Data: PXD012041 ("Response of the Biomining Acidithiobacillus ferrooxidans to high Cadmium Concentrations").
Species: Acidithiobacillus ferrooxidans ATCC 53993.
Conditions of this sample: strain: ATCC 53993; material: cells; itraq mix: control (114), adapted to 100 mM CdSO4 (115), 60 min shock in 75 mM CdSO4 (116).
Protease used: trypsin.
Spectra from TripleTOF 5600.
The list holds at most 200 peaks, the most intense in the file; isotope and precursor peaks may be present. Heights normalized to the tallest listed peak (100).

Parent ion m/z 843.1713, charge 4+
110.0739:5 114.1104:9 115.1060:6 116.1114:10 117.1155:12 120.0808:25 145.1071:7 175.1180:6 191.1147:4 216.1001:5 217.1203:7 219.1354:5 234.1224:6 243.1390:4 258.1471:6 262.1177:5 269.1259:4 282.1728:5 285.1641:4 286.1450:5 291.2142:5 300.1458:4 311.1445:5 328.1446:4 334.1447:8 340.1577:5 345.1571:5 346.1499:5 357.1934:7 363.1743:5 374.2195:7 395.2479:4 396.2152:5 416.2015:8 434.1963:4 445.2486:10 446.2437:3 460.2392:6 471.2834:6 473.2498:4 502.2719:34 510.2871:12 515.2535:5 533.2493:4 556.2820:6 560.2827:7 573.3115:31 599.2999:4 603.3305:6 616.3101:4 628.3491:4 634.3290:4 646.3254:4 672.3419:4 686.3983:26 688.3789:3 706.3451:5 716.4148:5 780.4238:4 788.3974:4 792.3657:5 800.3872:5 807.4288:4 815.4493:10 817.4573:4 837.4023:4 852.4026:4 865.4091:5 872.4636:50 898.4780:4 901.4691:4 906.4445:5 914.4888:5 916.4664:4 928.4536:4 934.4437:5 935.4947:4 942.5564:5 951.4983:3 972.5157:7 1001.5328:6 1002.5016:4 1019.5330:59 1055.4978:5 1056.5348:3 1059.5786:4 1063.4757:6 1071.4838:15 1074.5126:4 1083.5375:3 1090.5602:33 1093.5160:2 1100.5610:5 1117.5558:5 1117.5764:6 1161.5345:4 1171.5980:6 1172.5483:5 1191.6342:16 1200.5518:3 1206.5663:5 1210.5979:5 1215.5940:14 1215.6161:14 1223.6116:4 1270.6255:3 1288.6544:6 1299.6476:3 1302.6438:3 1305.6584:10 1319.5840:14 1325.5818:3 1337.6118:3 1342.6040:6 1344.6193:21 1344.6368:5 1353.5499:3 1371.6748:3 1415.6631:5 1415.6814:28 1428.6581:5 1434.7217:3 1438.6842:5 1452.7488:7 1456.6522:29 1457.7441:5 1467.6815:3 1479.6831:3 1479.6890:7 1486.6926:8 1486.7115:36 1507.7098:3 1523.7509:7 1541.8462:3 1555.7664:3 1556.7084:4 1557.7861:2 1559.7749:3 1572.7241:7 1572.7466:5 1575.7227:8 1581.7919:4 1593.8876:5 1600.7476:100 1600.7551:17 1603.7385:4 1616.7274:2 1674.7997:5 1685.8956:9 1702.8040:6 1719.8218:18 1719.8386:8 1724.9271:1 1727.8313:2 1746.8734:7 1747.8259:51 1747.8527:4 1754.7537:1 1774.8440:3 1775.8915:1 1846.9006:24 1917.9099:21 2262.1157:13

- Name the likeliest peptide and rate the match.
  [iTRAQ4plex]-HLDTFRGEDEAANFVAFNTAFGEIAGAAQR
Estimated confidence: 99%

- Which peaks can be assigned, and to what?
  y1 at 175.1180 | y3 at 374.2195 | y4 at 445.2486 | y5 at 502.2719 | y6 at 573.3115 | y7 at 686.3983 | y8 at 815.4493 | y9 at 872.4636 | y10 at 1019.5330 | y11 at 1090.5602 | y12 at 1191.6342 | y13 at 1305.6584 | y14 at 1452.7488 | y15 at 1523.7509 | b1 at 282.1728 | b2 at 395.2479 | b3 at 510.2871 | b6 at 914.4888 | b8 at 1100.5610 | b9 at 1215.5940 | b10 at 1344.6368 | b11 at 1415.6631 | b12 at 1486.7115 | b13 at 1600.7476 | b14 at 1747.8259 | b15 at 1846.9006 | b15^3+ at 616.3101 | b16 at 1917.9099 | b22^3+ at 852.4026 | b23^2+ at 1342.6040 | b25^2+ at 1434.7217 | y3-NH3 at 357.1934 | y6-NH3 at 556.2820 | y10-H2O at 1001.5328 | y10-NH3 at 1002.5016 | y13-NH3 at 1288.6544 | y26-NH3^2+ at 1371.6748 | y28-NH3^2+ at 1479.6890 | b8-NH3 at 1083.5375 | b9-H2O^2+ at 599.2999 | b13-NH3^2+ at 792.3657 | b14-H2O^2+ at 865.4091 | b19-H2O at 2262.1157 | a14 at 1719.8218 | int. NT at 216.1001 | int. NF at 262.1177 | immonium H at 110.0739 | immonium F at 120.0808 | reporter at 114.1104 | reporter at 115.1060 | reporter at 116.1114 | reporter at 117.1155

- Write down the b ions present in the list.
  b1, b2, b3, b6, b8, b9, b10, b11, b12, b13, b14, b15, b16, b22, b23 and b25.

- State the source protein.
  Phosphomannomutase (DN052_02270, A0A2W1KKL4), residues 398 to 427.